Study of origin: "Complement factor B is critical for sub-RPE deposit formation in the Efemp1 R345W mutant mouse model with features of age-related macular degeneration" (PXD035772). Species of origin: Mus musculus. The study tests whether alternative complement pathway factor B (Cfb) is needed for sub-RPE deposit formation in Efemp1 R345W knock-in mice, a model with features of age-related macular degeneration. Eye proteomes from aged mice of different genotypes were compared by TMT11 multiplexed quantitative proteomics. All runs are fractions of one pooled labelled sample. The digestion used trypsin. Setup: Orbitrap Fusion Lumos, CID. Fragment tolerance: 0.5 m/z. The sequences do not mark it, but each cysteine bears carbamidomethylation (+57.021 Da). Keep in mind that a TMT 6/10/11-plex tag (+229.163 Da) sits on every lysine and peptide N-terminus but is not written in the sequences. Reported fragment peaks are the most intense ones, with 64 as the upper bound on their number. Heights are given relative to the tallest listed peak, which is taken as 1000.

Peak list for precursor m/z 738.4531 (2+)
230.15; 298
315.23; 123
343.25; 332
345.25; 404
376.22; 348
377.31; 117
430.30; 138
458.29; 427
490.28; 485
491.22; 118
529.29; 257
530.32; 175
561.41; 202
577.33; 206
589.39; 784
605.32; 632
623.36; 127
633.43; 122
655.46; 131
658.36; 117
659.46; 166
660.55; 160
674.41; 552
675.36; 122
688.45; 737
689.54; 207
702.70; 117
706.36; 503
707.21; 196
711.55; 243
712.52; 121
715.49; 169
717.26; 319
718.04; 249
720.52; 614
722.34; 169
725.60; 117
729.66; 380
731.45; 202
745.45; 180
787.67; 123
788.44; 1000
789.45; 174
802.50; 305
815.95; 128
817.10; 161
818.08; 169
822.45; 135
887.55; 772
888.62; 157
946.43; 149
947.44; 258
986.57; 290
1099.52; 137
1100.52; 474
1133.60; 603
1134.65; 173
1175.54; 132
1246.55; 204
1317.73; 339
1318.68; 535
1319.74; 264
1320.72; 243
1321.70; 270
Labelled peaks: 315.23 a1 | 343.25 b1 | 376.22 y1 | 377.31 y1 isotope | 490.28 b2 | 491.22 b2 isotope | 561.41 a3 | 577.33 y4 | 589.39 b3 | 674.41 y5 | 675.36 y5 isotope | 688.45 b4 | 689.54 b4 isotope | 729.66 p-H2O++ | 731.45 y6 | 745.45 b5 | 788.44 y7 | 789.45 y7 isotope | 802.50 b6 | 887.55 y8 | 888.62 y8 isotope | 986.57 y9 | 1100.52 b10 | 1133.60 y10 | 1134.65 y10 isotope
Sequence: IFVVGGPGSGK
Conf.: confident
Modified residues: only the fixed ones
Mass error: +0.2 ppm
Protein match: Adenylate kinase isoenzyme 1 (Ak1, Q9R0Y5)
Precursor neutral mass: 1474.892 Da
Specificity: one end was not made by the enzyme
Residues whose order the peaks leave open: G8-G10